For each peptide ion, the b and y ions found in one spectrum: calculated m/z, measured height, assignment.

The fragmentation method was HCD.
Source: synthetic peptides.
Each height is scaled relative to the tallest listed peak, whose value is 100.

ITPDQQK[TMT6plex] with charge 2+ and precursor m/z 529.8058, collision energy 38
mz:215.139 int:11 b2
mz:374.214 int:9 y4(2+)
mz:376.276 int:100 y1
mz:422.740 int:99 y5(2+)
mz:473.264 int:14 y6(2+)
mz:504.334 int:83 y2
mz:632.393 int:64 y3
mz:747.420 int:80 y4
mz:844.473 int:48 y5

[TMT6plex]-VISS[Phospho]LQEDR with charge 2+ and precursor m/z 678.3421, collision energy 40
mz:175.119 int:100 y1
mz:290.146 int:48 y2
mz:329.239 int:76 b1
mz:419.188 int:8 y3
mz:442.323 int:44 b2
mz:529.355 int:9 b3
mz:547.247 int:5 y4
mz:660.331 int:13 y5

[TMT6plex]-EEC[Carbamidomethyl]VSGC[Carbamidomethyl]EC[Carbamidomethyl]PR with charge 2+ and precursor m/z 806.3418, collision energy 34
mz:175.119 int:26 y1
mz:272.172 int:65 y2
mz:359.213 int:100 b1
mz:432.202 int:91 y3
mz:488.255 int:78 b2
mz:561.245 int:11 y4
mz:648.286 int:66 b3
mz:721.276 int:7 y5
mz:747.354 int:67 b4
mz:778.297 int:37 y6
mz:834.386 int:44 b5
mz:865.329 int:65 y7
mz:891.408 int:24 b6
mz:964.398 int:27 y8
mz:1051.439 int:21 b7
mz:1124.428 int:48 y9
mz:1180.481 int:51 b8
mz:1253.471 int:44 y10
mz:1340.512 int:32 b9

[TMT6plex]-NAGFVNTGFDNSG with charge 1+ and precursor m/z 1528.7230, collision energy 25
mz:344.213 int:16 b1
mz:415.250 int:17 b2
mz:472.272 int:16 b3
mz:619.340 int:56 b4
mz:718.409 int:83 b5
mz:811.322 int:13 y8
mz:832.451 int:55 b6
mz:933.499 int:44 b7
mz:990.521 int:23 b8
mz:1137.589 int:30 b9
mz:1252.616 int:100 b10
mz:1366.659 int:23 b11
mz:1453.691 int:28 b12

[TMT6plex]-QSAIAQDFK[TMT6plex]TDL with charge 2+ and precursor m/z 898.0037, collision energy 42
mz:358.229 int:74 b1
mz:445.261 int:71 b2
mz:516.298 int:100 b3
mz:629.382 int:57 b4
mz:700.419 int:26 b5
mz:705.434 int:15 y4
mz:724.419 int:4 b9(2+)
mz:828.478 int:10 b6
mz:832.456 int:5 b11(2+)
mz:852.503 int:23 y5
mz:943.505 int:32 b7
mz:967.530 int:9 y6
mz:1090.573 int:5 b8
mz:1095.588 int:6 y7
mz:1166.625 int:10 y8
mz:1279.710 int:3 y9
mz:1350.747 int:2 y10
mz:1437.779 int:3 y11

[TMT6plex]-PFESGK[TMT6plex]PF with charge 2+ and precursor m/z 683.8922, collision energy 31
mz:263.139 int:8 y2
mz:474.291 int:13 b2
mz:552.826 int:100 b6(2+)
mz:601.353 int:10 b7(2+)
mz:603.334 int:33 b3
mz:620.397 int:5 y3
mz:677.418 int:16 y4
mz:690.366 int:13 b4
mz:747.387 int:8 b5
mz:764.450 int:42 y5
mz:893.493 int:16 y6
mz:1040.561 int:14 y7
mz:1104.645 int:8 b6